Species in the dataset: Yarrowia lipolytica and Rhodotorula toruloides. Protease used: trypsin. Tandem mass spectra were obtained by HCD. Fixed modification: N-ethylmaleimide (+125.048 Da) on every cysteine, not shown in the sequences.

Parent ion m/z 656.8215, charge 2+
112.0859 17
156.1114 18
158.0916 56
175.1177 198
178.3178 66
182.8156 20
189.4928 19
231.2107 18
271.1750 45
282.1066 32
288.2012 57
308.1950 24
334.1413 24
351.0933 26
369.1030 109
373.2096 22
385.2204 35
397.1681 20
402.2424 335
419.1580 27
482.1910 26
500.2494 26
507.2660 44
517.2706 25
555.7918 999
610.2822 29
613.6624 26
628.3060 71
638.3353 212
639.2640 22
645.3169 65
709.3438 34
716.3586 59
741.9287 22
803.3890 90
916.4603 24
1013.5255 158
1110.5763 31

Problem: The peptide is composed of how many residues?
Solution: A total of 14 residues.

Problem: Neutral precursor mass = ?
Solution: Subtract 1.00728 from the m/z and multiply the result by 2: 1311.628 Da.

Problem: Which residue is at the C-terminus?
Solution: Lysine [K].

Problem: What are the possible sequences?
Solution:
- DSPPLSAGGEPASK [99%]

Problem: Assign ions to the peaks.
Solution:
y12²⁺ 555.7918
y11 1013.5255
y9 803.3890
y7 645.3169
y8 716.3586
y11²⁺ 507.2660
b3-H2O 282.1066
y12 1110.5763
y10 916.4603
internal PPL 308.1950
b4 397.1681

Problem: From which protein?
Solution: BY PROTMAP: gi|647401223|emb|CDR47307.1| RHTO0S14e02014g1_1 [Rhodosporidium toruloides] (FGENESH: predicted gene_2.583, A0A0K3C9H4, Rhodotorula toruloides), residues 152 to 165.